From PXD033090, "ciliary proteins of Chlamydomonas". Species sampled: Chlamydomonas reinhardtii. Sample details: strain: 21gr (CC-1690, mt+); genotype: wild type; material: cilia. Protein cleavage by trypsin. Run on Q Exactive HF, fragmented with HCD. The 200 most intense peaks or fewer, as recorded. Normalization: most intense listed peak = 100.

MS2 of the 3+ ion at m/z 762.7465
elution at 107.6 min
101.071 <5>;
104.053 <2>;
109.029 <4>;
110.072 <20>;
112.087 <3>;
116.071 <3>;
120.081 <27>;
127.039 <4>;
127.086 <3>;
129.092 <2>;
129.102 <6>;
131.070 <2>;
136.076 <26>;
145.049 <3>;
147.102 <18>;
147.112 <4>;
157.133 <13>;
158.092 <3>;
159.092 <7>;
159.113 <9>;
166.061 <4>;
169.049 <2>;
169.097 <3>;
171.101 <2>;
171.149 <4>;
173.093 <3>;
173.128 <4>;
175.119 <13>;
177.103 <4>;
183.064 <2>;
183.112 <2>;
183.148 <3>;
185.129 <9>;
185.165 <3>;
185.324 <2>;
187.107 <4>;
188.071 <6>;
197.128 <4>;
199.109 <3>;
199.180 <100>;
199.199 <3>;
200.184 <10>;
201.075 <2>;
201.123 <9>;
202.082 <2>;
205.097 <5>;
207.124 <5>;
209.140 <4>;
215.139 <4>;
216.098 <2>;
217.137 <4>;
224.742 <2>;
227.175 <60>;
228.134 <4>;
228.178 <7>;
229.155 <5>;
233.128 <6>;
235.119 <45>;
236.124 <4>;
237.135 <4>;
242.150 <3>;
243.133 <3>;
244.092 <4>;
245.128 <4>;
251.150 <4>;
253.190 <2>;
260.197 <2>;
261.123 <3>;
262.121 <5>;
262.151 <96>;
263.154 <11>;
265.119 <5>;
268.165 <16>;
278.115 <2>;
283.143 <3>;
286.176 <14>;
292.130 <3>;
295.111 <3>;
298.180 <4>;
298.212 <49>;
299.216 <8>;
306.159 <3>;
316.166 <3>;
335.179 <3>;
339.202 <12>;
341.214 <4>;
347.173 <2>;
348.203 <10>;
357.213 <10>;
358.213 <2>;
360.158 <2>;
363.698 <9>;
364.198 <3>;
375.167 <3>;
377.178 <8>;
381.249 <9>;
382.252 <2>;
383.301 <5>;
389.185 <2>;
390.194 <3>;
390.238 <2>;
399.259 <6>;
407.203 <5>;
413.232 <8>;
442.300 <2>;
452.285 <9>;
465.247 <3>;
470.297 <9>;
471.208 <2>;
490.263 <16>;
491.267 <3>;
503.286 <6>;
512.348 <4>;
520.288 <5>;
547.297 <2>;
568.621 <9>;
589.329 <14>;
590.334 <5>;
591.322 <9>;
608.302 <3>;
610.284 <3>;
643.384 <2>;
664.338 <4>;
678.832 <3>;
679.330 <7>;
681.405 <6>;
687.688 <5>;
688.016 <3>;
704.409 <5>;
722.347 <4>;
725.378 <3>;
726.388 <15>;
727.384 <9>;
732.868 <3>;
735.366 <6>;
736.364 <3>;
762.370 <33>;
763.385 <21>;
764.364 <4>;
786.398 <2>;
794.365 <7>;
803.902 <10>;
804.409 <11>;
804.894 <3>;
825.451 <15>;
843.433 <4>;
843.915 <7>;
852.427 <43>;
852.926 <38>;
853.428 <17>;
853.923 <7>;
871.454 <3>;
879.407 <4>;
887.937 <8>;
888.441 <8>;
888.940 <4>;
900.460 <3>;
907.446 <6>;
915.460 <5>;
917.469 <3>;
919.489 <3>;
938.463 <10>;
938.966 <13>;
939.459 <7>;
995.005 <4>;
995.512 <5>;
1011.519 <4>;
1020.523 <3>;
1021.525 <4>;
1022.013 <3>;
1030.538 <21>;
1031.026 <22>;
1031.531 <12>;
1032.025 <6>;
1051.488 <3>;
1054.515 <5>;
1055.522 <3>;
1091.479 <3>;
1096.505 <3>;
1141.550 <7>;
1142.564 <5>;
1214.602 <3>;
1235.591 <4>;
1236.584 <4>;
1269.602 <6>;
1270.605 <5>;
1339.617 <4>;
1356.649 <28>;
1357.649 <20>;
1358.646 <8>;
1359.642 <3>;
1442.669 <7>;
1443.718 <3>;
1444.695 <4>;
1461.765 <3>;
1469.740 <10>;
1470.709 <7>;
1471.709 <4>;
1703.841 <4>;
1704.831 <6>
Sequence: LIAITAPHISQSNDVHVLDSR
Assignment confidence: 99%
Not ruled out: n/a
Mass error: +2.1 ppm
Protein match: Uncharacterized protein (CHLRE_08g367250v5, A0A2K3DGY1)
Protein's organism: Chlamydomonas reinhardtii
What each peak is: 175.119 [y1], 262.151 [y2], 377.178 [y3], 490.263 [y4], 589.329 [y5], 726.388 [y6], 363.698 [y6²⁺], 825.451 [y7], 413.232 [y7²⁺], 1054.515 [y9], 1141.550 [y10], 1269.602 [y11], 1356.649 [y12], 678.832 [y12²⁺], 1469.740 [y13], 735.366 [y13²⁺], 803.902 [y14²⁺], 1703.841 [y15], 852.427 [y15²⁺], 887.937 [y16²⁺], 938.463 [y17²⁺], 995.005 [y18²⁺], 1030.538 [y19²⁺], 227.175 [b2], 298.212 [b3], 512.348 [b5], 1461.765 [b14], 158.092 [y1-NH3], 245.128 [y2-NH3], 360.158 [y3-NH3], 1339.617 [y12-NH3], 843.433 [y15-H2O²⁺], 843.915 [y15-NH3²⁺], 1021.525 [y19-H2O²⁺], 1022.013 [y19-NH3²⁺], 199.180 [a2], 157.133 [int(IA-CO)], 169.097 [int(AP)], 173.093 [int(TA)], 173.128 [int(IS-CO)], 183.112 [int(IS-H2O)], 185.129 [int(IA)], 197.128 [int(IT-H2O)], 201.123 [int(IS)], 202.082 [int(SN)], 207.124 [int(PH-CO)], 209.140 [int(VH-CO)], 215.139 [int(IT)], 216.098 [int(SQ)], 235.119 [int(PH)], 237.135 [int(VH)], 251.150 [int(HI)], 268.165 [int(AIT-H2O)], 286.176 [int(AIT)], 348.203 [int(PHI)], 357.213 [int(AITA)], 399.259 [int(IAIT)], 407.203 [int(TAPH)], 465.247 [int(HVLD)], 101.071 [immonium Q], 110.072 [immonium H], 112.087 [immonium R-NH3], 200.184 [a2 iso1], 228.178 [b2 iso1], 236.124 [int(PH) iso1], 263.154 [y2 iso1], 299.216 [b3 iso1], 358.213 [int(AITA) iso1], 364.198 [y6²⁺ iso1], 491.267 [y4 iso1], 590.334 [y5 iso1], 804.409 [y14²⁺ iso1], 852.926 [y15²⁺ iso1], 853.428 [y15²⁺ iso2], 853.923 [y15²⁺ iso3], 888.441 [y16²⁺ iso1], 888.940 [y16²⁺ iso2], 938.966 [y17²⁺ iso1], 939.459 [y17²⁺ iso2], 995.512 [y18²⁺ iso1], 1055.522 [y9 iso1], 1270.605 [y11 iso1], 1357.649 [y12 iso1], 1358.646 [y12 iso2], 1359.642 [y12 iso3], 1704.831 [y15 iso1]